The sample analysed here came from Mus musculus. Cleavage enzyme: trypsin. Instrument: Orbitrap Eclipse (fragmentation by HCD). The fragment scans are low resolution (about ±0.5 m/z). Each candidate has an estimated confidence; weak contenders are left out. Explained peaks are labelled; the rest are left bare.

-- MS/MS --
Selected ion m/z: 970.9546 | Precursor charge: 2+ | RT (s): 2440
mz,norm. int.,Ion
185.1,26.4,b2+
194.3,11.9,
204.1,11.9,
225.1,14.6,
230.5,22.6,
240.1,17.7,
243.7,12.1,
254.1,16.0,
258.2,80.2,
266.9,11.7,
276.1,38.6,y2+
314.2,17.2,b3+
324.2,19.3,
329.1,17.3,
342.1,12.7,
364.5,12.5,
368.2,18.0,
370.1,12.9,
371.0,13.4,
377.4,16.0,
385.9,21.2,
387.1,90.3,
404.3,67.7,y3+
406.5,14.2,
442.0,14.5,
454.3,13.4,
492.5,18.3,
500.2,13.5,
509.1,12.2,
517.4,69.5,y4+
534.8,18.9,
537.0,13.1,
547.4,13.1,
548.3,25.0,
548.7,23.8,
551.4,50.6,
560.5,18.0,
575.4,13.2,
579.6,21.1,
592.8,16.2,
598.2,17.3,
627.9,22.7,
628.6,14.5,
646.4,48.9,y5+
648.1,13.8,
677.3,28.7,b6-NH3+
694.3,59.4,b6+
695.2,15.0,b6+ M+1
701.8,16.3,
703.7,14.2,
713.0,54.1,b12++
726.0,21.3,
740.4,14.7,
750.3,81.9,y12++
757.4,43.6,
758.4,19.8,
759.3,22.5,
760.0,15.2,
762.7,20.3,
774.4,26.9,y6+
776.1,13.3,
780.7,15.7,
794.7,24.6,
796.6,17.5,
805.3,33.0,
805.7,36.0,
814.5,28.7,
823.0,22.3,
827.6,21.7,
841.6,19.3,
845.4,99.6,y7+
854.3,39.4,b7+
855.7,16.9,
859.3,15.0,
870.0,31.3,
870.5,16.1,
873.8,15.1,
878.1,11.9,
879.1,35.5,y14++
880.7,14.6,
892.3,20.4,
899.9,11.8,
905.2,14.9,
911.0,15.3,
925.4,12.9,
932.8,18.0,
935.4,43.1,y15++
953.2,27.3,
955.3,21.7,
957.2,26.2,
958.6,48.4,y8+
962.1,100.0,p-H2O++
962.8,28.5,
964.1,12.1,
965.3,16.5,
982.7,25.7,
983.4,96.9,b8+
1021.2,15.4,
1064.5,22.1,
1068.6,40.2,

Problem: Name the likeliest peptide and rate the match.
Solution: ALEQHDC(cam)EIAQEIQEK (confidence 99%)